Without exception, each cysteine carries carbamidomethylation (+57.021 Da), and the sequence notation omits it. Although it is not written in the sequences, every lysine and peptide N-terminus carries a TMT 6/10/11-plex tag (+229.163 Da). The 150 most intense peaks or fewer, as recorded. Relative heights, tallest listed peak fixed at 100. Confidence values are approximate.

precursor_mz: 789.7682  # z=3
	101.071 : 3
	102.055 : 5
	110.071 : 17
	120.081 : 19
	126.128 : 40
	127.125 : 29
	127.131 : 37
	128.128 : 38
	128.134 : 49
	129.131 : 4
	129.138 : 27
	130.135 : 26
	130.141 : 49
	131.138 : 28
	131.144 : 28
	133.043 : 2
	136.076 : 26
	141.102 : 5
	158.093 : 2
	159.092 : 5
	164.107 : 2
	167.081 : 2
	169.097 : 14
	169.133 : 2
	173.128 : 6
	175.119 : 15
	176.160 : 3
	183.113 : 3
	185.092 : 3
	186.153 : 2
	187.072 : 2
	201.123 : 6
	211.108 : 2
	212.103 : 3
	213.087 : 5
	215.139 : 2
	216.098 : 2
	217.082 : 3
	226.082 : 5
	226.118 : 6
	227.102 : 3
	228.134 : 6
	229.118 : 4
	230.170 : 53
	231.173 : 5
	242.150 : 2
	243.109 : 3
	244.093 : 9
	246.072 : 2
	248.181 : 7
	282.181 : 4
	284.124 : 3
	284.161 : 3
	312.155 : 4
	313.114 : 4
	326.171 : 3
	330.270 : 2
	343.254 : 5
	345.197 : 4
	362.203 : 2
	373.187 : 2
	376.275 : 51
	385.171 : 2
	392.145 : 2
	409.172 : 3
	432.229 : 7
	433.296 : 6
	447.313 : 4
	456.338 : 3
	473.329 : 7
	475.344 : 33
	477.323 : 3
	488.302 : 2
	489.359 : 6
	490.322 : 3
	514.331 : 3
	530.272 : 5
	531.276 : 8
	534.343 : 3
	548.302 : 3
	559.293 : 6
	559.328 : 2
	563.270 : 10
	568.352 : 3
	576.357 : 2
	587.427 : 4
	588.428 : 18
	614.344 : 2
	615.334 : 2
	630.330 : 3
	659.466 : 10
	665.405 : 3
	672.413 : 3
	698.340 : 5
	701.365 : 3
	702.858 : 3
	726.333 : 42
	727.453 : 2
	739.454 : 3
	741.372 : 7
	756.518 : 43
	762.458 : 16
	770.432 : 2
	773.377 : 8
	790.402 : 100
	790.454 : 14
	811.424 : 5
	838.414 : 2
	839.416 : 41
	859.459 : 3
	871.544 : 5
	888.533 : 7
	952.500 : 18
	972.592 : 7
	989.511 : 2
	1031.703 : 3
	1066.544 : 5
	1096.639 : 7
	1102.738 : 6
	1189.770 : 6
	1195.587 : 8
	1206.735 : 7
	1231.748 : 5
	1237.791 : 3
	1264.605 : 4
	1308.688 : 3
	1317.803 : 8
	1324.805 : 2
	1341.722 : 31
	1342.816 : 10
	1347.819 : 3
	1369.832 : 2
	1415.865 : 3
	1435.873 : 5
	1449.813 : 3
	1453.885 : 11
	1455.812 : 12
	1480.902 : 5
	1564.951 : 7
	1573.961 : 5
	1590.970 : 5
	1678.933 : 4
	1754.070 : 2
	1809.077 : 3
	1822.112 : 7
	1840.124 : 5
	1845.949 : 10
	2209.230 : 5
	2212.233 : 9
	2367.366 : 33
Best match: SDMYILNESLTDPAIVK (secure, 99%)
Chemical formula: C100[13C]8H177N21[15N]2O33S
Monoisotopic mass: 2366.2809 Da
Precursor error: +0.8 ppm
Intensity explained: 52%
From protein: Exosome complex component 10 (EXOSC10, Q01780)
Protein's organism: Homo sapiens
Observed mass: 2366.283 Da
Identified fragments: tag ion 230.170; y1 376.275; reporter ion 128.134; reporter ion 130.141; y5 756.518; b4 726.333; b5 839.416; reporter ion 126.128; reporter ion 128.128; reporter ion 127.131; y2 475.344; reporter ion 127.125; reporter ion 131.144; reporter ion 131.138; reporter ion 129.138; reporter ion 130.135; imm. Y 136.076; b6 952.500; y3 588.428; b3 563.270; y4 659.466; b8 1195.587; y7 972.592; b2 432.229; b7 1066.544; imm. E 102.055; tag ion+i 231.173; a4 698.340; a5 811.424; y6 871.544; int PAI 282.181; reporter ion 129.131; b9-18 1264.605; int DPA 284.124; int TDPA 385.171

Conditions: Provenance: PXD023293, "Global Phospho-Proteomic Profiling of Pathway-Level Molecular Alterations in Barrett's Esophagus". The sample was sourced from Homo sapiens. The sample: material: esophageal biopsy; multiplexed: Barrett's esophagus, paired adjacent normal and non-Barrett's control biopsies. Protein cleavage by trypsin. Which instrument? Q Exactive HF-X. Note that fragments of known charge are reported as if singly charged.